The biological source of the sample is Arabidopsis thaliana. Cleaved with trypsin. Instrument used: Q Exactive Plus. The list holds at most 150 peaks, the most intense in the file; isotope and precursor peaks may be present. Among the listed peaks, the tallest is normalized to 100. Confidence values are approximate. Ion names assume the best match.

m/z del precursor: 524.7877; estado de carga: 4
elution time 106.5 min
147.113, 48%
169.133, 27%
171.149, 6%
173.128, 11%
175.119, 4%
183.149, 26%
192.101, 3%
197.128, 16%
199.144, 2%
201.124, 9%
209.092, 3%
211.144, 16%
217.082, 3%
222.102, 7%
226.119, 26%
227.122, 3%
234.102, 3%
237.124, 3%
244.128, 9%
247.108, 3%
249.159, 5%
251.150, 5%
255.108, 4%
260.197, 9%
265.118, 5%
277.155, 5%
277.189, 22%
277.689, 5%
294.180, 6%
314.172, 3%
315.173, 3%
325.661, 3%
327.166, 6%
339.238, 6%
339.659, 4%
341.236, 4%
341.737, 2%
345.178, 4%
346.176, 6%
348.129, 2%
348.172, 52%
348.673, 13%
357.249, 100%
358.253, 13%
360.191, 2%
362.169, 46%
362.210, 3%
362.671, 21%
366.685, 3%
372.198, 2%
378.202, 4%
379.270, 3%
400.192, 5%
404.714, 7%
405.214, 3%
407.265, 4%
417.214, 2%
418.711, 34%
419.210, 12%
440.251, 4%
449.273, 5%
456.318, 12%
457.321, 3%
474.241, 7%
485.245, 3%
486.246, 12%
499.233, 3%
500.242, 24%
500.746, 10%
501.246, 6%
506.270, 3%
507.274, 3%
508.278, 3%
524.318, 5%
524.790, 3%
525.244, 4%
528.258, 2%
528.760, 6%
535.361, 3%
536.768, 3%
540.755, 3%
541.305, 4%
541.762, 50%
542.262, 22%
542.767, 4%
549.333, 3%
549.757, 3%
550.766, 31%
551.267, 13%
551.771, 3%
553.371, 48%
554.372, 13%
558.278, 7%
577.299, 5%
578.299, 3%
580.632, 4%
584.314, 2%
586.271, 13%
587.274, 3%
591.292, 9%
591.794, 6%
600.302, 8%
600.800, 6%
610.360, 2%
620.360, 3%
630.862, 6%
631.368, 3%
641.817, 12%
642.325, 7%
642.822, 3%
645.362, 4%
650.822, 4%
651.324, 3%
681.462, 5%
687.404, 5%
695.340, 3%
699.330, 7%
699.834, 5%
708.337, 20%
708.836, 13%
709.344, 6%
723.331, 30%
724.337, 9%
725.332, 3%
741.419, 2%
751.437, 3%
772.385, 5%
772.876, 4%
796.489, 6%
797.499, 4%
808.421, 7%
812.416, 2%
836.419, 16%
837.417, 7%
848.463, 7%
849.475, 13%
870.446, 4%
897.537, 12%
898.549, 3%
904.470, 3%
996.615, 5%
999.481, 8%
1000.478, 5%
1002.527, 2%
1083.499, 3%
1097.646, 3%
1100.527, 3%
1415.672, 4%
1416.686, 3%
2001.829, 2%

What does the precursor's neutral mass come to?
Taking the proton mass 1.00728 off the m/z and then multiplying by 4 gives 2095.122 Da.

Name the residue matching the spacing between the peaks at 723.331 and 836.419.
The peaks are 113.088 apart, matching leucine or isoleucine (L/I) with residue mass 113.084.

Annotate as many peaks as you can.
147.113 y_1, 260.197 y_2, 357.249 y_3, 456.318 y_4, 553.371 y_5, 277.189 y_5 2+, 681.462 y_6, 341.236 y_6 2+, 796.489 y_7, 897.537 y_8, 449.273 y_8 2+, 996.615 y_9, 1097.646 y_10, 549.333 y_10 2+, 630.862 y_11 2+, 687.404 y_12 2+, 400.192 b_3, 586.271 b_4, 723.331 b_5, 362.169 b_5 2+, 836.419 b_6, 418.711 b_6 2+, 999.481 b_7, 500.242 b_7 2+, 1100.527 b_8, 550.766 b_8 2+, 600.302 b_9 2+, 650.822 b_10 2+, 1415.672 b_11, 708.337 b_11 2+, 772.385 b_12 2+, 870.446 b_14 2+, 580.632 b_14 3+, 339.238 y_3-H2O, 255.108 b_2-NH3, 1083.499 b_8-NH3, 541.762 b_8-H2O 2+, 591.292 b_9-H2O 2+, 641.817 b_10-H2O 2+, 699.330 b_11-H2O 2+, 372.198 a_3, 558.278 a_4, 695.340 a_5, 808.421 a_6, 524.790 prec 4+, 169.133 internal PV-CO, 173.128 internal TV-CO, 183.149 internal PI-CO, 197.128 internal PV, 201.124 internal TV, 211.144 internal PI, 217.082 internal TD, 237.124 internal YT-CO, 244.128 internal DK, 247.108 internal YT-H2O, 249.159 internal LY-CO, 251.150 internal HL, 265.118 internal YT, 277.155 internal LY, 294.180 internal PVP, 327.166 internal TDK-H2O, 345.178 internal TDK, 360.191 internal LYT-H2O, 378.202 internal LYT, 407.265 internal PVPI, 440.251 internal DKPV, 277.689 y_5 2+ M+1, 341.737 y_6 2+ M+1, 358.253 y_3 M+1, 362.671 b_5 2+ M+1, 419.210 b_6 2+ M+1, 457.321 y_4 M+1, 500.746 b_7 2+ M+1, 501.246 b_7 2+ M+2, 542.262 b_8-H2O 2+ M+1, 542.767 b_8-H2O 2+ M+2, 551.267 b_8 2+ M+1, 551.771 b_8 2+ M+2, 554.372 y_5 M+1, 587.274 b_4 M+1, 591.794 b_9-H2O 2+ M+1, 600.800 b_9 2+ M+1, 631.368 y_11 2+ M+1, 651.324 b_10 2+ M+1, 699.834 b_11-H2O 2+ M+1, 708.836 b_11 2+ M+1, 724.337 b_5 M+1, 797.499 y_7 M+1, 837.417 b_6 M+1, 1000.478 b_7 M+1, 1416.686 b_11 M+1

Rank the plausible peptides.
1. DRQWHLYTVTDKPVPIK 99%

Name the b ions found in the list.
b3, b4, b5, b6, b7, b8, b9, b10, b11, b12 and b14.

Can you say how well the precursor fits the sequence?
m/z calculated: 524.7876. Resulting error: +0.1 ppm.